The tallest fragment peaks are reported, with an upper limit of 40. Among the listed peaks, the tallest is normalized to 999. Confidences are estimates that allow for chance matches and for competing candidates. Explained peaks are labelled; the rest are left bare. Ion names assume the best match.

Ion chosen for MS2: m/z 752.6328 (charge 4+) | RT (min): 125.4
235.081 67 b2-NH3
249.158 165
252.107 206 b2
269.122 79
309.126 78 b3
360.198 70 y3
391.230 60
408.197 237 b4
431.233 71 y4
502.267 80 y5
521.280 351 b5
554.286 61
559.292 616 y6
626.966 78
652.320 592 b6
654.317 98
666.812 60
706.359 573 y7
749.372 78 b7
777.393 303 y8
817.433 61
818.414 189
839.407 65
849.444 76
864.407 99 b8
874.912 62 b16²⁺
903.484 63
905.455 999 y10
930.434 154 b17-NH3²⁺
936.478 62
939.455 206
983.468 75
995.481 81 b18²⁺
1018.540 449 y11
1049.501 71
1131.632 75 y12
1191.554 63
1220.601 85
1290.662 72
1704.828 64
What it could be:
1. NHGVIMPDANKENTLNQLIGAAFGAAGQR (prob. 99%)
Modified residues: none
Theoretical neutral mass: 3006.5094 Da
Mass error: -2.4 ppm
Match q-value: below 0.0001
Measured neutral mass: 3006.502 Da
Order taken from the database: N1-H2, A9-N16, G20-A21, G27-R29

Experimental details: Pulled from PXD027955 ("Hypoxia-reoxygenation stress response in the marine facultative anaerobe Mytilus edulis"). The sample under study is from Mytilus edulis. Conditions of this sample: material: digestive gland mitochondria; extract: phosphoprotein enrichment; treatment: hypoxia-reoxygenation (10 min anoxia, 15 min reoxygenation). Digestion: trypsin. Mass spectrometer used: Q Exactive.